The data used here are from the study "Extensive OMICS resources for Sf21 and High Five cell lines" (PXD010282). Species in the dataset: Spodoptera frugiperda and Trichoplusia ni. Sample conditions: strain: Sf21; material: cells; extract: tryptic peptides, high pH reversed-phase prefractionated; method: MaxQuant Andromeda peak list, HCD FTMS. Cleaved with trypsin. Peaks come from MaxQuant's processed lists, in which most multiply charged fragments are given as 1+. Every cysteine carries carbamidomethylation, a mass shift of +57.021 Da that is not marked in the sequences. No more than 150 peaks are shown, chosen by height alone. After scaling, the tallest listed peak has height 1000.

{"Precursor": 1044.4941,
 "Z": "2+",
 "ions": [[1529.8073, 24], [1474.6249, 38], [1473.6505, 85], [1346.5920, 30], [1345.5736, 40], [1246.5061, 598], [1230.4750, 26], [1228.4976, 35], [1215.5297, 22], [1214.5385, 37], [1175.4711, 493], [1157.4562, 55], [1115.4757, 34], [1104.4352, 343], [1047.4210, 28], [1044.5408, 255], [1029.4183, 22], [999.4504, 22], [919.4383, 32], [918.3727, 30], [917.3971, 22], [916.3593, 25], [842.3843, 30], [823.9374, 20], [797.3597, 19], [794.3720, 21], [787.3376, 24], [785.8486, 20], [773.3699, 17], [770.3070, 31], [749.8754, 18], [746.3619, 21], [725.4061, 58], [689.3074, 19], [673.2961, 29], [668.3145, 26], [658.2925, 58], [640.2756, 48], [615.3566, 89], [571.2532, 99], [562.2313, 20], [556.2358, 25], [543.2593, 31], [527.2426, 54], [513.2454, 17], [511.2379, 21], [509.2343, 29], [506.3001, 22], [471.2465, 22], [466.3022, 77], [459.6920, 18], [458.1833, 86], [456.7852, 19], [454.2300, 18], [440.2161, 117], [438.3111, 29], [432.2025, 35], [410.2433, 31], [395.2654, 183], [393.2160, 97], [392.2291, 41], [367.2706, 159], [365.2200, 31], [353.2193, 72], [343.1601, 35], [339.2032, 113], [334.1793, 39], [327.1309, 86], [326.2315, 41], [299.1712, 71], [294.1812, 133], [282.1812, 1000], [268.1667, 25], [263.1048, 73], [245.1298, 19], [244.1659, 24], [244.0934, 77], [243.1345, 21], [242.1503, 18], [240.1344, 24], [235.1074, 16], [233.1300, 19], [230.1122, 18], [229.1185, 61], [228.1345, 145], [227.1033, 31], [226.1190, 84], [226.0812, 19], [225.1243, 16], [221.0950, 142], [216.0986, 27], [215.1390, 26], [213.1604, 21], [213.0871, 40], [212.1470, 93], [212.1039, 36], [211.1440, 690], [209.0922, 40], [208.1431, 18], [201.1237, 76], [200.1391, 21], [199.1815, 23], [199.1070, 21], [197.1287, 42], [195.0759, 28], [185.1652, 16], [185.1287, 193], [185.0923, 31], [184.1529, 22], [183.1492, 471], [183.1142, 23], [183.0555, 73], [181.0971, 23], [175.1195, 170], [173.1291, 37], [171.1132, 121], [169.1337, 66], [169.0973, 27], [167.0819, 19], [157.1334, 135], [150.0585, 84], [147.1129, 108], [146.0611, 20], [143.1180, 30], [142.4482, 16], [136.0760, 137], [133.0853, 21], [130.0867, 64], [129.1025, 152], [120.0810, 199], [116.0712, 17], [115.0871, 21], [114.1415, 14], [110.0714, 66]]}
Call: MPDNLSMEEGAAVQPLAIAM
How sure: very strong
Not ruled out: none found
Mods: none
Elemental formula: C88H146N22O30S3
Calculated mass: 2086.9737 Da
Precursor mass error: -0.0 ppm
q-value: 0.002
Matched peaks: y1 (150.0585), y2 (221.0950), y3 (334.1793), y6 (615.3566), b5 (571.2532), b6 (658.2925), b8 (918.3727), b9 (1047.4210), b10 (1104.4352), b11 (1175.4711), b12 (1246.5061), b13 (1345.5736), b14 (1473.6505), b6-18 (640.2756), b9-18 (1029.4183), b11-18 (1157.4562), b12-18 (1228.4976), a5 (543.2593), AAV internal (242.1503), PLA internal (282.1812), AVQ internal (299.1712), PDN internal (327.1309), QPL internal (339.2032), DNL internal (343.1601), PLAI internal (395.2654), QPLA internal (410.2433), PDNL internal (440.2161), PLAIA internal (466.3022), PDNLS internal (527.2426)